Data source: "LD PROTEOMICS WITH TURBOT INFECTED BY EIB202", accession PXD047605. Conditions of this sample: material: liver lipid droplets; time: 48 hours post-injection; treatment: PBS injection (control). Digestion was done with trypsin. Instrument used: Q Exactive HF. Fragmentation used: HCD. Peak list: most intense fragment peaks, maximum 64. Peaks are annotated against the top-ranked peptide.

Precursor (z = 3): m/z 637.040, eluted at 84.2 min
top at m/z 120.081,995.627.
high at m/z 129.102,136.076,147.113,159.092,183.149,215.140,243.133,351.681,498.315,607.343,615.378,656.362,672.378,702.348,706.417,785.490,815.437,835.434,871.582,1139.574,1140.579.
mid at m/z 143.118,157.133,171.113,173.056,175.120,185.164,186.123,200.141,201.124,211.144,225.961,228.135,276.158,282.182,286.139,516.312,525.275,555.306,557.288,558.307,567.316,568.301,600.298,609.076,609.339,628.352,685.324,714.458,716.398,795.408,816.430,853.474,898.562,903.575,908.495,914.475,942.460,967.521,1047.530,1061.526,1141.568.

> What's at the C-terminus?
Residue: arginine (R).

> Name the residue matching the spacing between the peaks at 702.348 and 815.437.
Measured gap 113.089 versus residue mass 113.084: a match to leucine or isoleucine (L/I).

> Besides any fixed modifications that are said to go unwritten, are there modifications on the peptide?
Yes, the peptide is modified: oxidation on M6.

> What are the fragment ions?
| m/z | ion |
|---|---|
| 175.12 | y1 |
| 215.14 | a2 |
| 243.13 | b2 |
| 282.18 | internal PLA |
| 498.32 | y9(2+) |
| 516.31 | y4 |
| 555.31 | b5 |
| 615.38 | y5 |
| 685.32 | b6-NH3 |
| 702.35 | b6 |
| 714.46 | y6 |
| 785.49 | y7 |
| 815.44 | b7 |
| 898.56 | y8 |
| 995.63 | y9 |

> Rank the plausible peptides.
IEVVNM[Oxidation]LVPLAVVEIVR
Match confidence: strong, 90%
Probable second peptide in the scan: LSAGEVVIGDGGFVFALEK (3+), giving y1 147.11, b2 201.12, b6 557.29, y5 607.34, b7 656.36, y9 967.52, y11 1139.57